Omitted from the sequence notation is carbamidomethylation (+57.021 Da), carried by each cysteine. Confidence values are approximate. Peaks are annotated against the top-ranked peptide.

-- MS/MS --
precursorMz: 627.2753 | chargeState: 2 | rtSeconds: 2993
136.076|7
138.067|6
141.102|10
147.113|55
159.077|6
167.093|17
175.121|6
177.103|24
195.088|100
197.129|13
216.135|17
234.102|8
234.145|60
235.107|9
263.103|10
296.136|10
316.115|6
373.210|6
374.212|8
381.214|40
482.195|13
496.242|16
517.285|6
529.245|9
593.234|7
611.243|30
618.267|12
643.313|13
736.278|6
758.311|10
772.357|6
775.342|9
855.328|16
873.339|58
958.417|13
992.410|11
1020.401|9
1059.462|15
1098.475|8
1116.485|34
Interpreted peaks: 147.113 -> y1 +K, 234.145 -> y2 +S, 381.214 -> y3 +F, 496.242 -> y4 +D, 643.313 -> y5 +F, 772.357 -> y6 +E, 958.417 -> y8 +GE, 1059.462 -> y9 +T, 1116.485 -> y10 +G, 195.088 -> b2 +HG, 296.136 -> b3 +T, 482.195 -> b5 +GE, 611.243 -> b6 +E, 758.311 -> b7 +F, 873.339 -> b8 +D, 1020.401 -> b9 +F, 216.135 -> y2-H2O, 1098.475 -> y10-H2O, 593.234 -> b6-H2O, 855.328 -> b8-H2O, 167.093 -> a2, 992.410 -> a9, 618.267 -> precursor-H2O++, 159.077 -> internal GT, 235.107 -> internal FS, 263.103 -> internal FD, 316.115 -> internal GEE
Call: HGTGEEFDFSK (confident, 99%)
Modified residues: none | Molecular formula: C55H76N14O20 | Monoisotopic mass: 1252.5360 Da | Precursor mass error: +0.0 ppm | Explained intensity: 84% | Backbone bonds with an ion: 9 of 10 | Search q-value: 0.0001 | Taxon: Bombyx mori | Neutral mass: 1252.536 Da

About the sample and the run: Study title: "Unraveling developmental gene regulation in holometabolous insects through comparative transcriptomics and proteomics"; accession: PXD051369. The sample was prepared from Bombyx mori. Experimental condition: material: whole animal; time: egg, freshly laid (white); stage: egg. Enzyme used for proteolysis: trypsin. Setup: Orbitrap Exploris 480, HCD.